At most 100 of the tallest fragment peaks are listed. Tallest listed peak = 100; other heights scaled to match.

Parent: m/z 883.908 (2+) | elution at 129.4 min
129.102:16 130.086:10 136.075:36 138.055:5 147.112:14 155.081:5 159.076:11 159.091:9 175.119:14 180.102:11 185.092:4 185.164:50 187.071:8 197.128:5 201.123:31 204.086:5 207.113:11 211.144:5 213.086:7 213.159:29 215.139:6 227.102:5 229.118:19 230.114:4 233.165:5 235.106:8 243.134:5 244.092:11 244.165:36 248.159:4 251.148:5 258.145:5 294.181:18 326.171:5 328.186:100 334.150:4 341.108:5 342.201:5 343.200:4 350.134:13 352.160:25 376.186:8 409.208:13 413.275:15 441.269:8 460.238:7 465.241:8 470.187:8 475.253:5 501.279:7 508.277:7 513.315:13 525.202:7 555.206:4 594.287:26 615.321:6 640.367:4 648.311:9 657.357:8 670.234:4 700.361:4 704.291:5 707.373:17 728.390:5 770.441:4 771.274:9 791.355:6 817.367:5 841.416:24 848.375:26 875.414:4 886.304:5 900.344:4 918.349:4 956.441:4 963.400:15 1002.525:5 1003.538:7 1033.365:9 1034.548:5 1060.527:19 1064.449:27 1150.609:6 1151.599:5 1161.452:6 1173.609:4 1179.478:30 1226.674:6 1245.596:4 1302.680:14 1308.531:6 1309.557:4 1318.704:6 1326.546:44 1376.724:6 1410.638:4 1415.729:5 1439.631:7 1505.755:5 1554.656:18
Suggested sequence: VIDIFDTDGN[-17.0265]GEVDFK (more likely than not, 70%); or none of these (less likely, 30%)
Observed mass: 1765.801 Da
Ion assignments:
y1-H2O	129.102
y1-NH3	130.086
y1	147.112
a2	185.164
b2	213.159
y2	294.181
b3	328.186
internal GN[-17.0265]GE	341.108
internal IDI	342.201
internal DIF	376.186
y3	409.208
a4	413.275
b4	441.269
y4	508.277
y7	791.355
y8	848.375
y9	963.400
y10	1064.449
y11	1179.478
y12-H2O	1308.531
y12	1326.546
y13	1439.631
y14	1554.656

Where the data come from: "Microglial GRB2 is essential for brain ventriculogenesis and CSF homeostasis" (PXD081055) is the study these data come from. Species: Mus musculus. Recorded for this sample: material: whole brain; genotype: microglia-specific Grb2 knockout (Cx3cr1-Cre Grb2 fl/fl); health: hydrocephalus. Proteolysis was carried out with trypsin. MS2 spectra: HCD, acquired on Q Exactive Plus.